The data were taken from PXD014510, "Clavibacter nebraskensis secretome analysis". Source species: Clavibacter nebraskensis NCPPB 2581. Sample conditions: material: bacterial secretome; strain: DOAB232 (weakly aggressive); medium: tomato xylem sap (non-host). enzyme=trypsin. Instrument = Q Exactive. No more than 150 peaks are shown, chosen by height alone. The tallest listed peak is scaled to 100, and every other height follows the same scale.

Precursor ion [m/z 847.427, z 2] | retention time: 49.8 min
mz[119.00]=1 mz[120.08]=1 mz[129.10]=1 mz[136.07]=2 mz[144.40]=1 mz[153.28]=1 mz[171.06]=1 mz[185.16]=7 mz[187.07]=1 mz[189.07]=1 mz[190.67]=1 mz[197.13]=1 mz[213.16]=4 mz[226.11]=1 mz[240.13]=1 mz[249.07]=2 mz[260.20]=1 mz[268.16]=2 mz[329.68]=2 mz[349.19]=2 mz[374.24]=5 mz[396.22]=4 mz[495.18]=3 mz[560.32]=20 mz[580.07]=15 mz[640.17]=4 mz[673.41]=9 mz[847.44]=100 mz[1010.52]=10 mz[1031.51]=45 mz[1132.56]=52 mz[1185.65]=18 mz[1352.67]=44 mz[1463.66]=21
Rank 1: LVEGYTDDQIWNLK (prob. 0.99)
Chemical formula: C77H116N18O25
Intensity explained: 56%
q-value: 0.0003
Protein: Pyruvate dehydrogenase E1 component (aceE, A0AAI9EKC6)
Location: 366-379
Species: Clavibacter nebraskensis
Neutral mass: 1692.839 Da
Order taken from the database: L1-V2, G4-Y5, D7-Q9, L13-K14
Peak labels: 260.20 (y2 +LK), 374.24 (y3 +N), 560.32 (y4 +W), 673.41 (y5 +I), 1031.51 (y8 +DDQ), 1132.56 (y9 +T), 1352.67 (y11 +GY), 213.16 (b2 +LV), 129.10 (y1-H2O), 1463.66 (y12-H2O), 185.16 (a2), 187.07 (int(EG)), 136.07 (Imm-Y)